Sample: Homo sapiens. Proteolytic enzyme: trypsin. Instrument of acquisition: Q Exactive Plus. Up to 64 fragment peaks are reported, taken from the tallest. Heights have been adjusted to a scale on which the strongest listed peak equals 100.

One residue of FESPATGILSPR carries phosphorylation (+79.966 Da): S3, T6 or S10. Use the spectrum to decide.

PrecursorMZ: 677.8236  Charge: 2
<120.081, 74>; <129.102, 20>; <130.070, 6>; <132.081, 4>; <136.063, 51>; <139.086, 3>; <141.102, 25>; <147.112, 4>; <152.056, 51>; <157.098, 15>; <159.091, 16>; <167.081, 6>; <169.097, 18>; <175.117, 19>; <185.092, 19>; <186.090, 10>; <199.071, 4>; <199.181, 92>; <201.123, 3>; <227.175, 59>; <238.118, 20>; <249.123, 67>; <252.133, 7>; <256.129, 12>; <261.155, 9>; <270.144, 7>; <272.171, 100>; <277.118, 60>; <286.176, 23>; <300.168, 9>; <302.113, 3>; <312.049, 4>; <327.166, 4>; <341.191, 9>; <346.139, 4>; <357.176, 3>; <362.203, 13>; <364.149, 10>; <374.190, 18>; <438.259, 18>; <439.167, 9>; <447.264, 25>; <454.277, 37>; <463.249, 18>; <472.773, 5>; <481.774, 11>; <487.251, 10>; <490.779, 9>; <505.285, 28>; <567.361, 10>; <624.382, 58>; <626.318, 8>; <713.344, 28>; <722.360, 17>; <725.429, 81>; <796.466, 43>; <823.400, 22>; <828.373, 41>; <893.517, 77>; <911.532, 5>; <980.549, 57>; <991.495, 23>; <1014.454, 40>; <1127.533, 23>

So it is S10: FESPATGILS(+79.97)PR. Supporting ion data: y3 at 439.167 and y6 at 722.360. Fit: S10, not T6. Modification at S10 explains y6 at 722.360, y7 at 823.400 and y9 at 991.495; modification at S3 does not.

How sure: 0.99
Matched peaks:
immonium F: 120.081
internal-PA-CO: 141.102
internal-SP-CO: 157.098
internal-SP-H2O: 167.081
internal-PA: 169.097
y1: 175.117
internal-SP: 185.092
internal-IL-CO: 199.181
internal-IL: 227.175
internal-SPA-H2O: 238.118
a2: 249.123
internal-PAT-H2O: 252.133
internal-SPA: 256.129
internal-PAT: 270.144
y2: 272.171
b2: 277.118
internal-PATG: 327.166
y3-H3PO4: 341.191
b3-H2O: 346.139
internal-SPAT: 357.176
b3: 364.149
y3: 439.167
y9-H3PO4++: 447.264
y4-H3PO4: 454.277
y9-H2O++: 487.251
y10-H3PO4++: 490.779
y5-H3PO4: 567.361
y6-H3PO4: 624.382
y6: 722.360
y7-H3PO4: 725.429
y8-H3PO4: 796.466
y7: 823.400
y9-H3PO4: 893.517
y10-H3PO4: 980.549
y9: 991.495